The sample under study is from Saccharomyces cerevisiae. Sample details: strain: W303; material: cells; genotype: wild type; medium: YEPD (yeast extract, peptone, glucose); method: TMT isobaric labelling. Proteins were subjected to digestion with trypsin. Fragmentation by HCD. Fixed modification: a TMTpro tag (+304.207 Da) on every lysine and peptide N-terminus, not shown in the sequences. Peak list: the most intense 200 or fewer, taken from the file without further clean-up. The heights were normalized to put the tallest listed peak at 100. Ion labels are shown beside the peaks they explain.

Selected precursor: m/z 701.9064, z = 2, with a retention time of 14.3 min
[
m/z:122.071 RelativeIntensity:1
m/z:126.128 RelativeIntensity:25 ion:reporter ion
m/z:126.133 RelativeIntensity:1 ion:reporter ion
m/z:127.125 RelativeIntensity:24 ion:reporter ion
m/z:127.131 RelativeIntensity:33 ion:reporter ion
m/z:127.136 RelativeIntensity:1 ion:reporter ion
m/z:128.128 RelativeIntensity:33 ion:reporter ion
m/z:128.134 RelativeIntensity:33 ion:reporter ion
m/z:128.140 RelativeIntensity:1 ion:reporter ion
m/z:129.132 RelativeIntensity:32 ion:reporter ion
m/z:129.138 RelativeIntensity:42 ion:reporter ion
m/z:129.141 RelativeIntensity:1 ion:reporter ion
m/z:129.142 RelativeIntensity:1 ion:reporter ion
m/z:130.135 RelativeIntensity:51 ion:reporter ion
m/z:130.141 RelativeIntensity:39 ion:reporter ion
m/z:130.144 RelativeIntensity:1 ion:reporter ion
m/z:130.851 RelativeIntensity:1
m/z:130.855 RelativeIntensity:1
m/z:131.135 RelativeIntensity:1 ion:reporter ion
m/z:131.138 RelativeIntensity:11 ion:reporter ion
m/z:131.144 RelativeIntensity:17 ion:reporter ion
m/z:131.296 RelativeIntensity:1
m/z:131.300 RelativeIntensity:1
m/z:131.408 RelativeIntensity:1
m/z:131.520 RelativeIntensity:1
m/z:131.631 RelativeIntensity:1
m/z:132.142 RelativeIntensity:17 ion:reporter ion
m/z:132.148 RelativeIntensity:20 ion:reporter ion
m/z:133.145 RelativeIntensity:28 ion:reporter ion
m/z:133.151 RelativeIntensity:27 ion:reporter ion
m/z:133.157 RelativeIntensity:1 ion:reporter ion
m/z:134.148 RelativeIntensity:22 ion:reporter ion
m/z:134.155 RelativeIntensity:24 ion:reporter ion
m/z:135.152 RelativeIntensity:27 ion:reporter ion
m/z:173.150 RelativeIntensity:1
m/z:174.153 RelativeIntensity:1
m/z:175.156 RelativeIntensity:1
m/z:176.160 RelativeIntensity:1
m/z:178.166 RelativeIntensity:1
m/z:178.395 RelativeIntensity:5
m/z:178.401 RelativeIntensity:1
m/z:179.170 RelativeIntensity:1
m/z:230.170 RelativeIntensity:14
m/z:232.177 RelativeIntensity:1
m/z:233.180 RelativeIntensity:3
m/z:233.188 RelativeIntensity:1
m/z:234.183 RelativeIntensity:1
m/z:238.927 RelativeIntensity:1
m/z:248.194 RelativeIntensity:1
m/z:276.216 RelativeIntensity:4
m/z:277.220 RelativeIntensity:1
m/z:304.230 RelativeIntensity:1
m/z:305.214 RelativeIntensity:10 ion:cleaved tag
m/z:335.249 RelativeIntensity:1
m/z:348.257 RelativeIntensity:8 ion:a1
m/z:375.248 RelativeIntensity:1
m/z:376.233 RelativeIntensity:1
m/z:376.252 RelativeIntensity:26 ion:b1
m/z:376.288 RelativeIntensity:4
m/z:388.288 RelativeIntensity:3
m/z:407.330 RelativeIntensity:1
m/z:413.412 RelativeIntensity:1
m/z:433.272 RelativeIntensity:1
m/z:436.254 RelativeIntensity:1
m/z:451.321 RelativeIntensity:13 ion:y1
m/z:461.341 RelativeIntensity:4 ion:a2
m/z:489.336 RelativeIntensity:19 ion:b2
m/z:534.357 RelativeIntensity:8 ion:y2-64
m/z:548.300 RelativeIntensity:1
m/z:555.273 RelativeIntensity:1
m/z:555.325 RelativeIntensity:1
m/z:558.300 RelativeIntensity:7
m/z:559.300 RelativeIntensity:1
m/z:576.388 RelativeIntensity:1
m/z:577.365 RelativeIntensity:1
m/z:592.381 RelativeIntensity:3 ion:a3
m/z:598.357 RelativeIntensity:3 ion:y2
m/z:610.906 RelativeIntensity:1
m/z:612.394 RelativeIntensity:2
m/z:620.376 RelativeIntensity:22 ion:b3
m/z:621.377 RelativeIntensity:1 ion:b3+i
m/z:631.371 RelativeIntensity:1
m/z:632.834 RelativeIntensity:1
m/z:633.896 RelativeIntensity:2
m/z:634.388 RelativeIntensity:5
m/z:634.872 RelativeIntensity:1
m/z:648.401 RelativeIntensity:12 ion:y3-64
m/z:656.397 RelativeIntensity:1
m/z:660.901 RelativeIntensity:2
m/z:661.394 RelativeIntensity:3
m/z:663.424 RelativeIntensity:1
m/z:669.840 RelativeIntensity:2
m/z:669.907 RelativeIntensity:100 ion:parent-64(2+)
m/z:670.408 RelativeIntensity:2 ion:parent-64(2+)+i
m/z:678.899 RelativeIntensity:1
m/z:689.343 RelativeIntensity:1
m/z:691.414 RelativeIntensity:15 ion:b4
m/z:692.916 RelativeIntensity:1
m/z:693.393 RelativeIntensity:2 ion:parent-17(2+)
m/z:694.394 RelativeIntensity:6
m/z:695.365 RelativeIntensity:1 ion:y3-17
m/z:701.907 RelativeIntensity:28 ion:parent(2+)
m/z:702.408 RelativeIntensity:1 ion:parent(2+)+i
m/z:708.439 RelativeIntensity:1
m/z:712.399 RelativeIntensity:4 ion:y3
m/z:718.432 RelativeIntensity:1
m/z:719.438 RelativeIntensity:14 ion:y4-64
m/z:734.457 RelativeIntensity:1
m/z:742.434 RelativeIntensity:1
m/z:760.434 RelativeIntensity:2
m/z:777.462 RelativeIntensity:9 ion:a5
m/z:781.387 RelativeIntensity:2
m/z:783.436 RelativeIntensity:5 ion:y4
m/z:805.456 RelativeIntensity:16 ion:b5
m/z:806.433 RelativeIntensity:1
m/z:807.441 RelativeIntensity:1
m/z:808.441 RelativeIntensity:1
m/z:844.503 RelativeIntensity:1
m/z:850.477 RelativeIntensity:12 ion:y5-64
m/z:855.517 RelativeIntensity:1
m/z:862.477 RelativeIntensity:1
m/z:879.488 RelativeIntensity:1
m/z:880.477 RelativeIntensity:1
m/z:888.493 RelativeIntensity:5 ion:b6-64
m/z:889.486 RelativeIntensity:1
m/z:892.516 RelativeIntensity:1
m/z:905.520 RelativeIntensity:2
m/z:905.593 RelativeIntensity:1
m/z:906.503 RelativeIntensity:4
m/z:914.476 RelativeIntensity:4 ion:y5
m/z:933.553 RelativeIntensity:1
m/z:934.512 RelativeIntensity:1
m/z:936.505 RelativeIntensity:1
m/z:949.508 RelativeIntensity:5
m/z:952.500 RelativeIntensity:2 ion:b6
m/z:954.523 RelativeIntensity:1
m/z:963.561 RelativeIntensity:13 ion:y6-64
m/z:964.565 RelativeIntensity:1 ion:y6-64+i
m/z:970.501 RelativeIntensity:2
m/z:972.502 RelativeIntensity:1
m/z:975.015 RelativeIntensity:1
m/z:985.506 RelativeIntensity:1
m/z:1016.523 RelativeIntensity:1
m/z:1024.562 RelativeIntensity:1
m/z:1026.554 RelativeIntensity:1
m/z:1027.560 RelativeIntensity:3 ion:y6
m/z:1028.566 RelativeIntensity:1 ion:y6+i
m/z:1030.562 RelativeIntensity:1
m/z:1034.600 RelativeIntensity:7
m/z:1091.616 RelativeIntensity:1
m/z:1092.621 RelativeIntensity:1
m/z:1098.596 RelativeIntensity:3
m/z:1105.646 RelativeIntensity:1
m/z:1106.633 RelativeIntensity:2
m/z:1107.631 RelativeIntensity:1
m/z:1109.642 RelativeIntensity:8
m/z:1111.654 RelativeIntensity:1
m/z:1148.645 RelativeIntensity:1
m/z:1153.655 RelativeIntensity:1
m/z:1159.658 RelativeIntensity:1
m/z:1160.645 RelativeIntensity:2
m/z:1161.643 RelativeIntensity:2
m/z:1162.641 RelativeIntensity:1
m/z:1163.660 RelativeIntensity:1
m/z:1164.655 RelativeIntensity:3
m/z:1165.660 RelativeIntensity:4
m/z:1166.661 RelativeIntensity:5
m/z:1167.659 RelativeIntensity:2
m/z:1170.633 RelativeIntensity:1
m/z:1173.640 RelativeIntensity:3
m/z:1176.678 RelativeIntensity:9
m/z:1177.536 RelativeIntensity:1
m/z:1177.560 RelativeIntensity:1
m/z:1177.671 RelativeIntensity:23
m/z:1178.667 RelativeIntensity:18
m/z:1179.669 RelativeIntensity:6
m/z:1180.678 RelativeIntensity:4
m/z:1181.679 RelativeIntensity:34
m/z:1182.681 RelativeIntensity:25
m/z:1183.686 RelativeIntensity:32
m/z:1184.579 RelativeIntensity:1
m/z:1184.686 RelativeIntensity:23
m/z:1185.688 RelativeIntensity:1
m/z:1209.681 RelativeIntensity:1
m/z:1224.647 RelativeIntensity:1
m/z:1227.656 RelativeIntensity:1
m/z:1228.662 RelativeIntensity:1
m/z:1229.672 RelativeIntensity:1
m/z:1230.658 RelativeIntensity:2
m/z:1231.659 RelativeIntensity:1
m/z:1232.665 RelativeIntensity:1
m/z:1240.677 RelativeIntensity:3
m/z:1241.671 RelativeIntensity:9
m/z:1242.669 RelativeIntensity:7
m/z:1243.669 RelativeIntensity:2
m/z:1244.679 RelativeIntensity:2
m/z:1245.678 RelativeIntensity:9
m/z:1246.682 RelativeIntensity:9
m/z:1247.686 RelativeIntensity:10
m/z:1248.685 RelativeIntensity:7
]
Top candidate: ALMANM[Oxidation]K
Reliability: 0.99
Formula: C48[13C]14H109N11[15N]4O16S2 | Monoisotopic mass: 1401.7969 Da | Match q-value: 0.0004 | Protein match: Translation machinery-associated protein 7 (TMA7, Q3E764) | Position in protein: 42-48 | Species: Saccharomyces cerevisiae | Neutral mass: 1401.798 Da | Residues the ladder does not order: none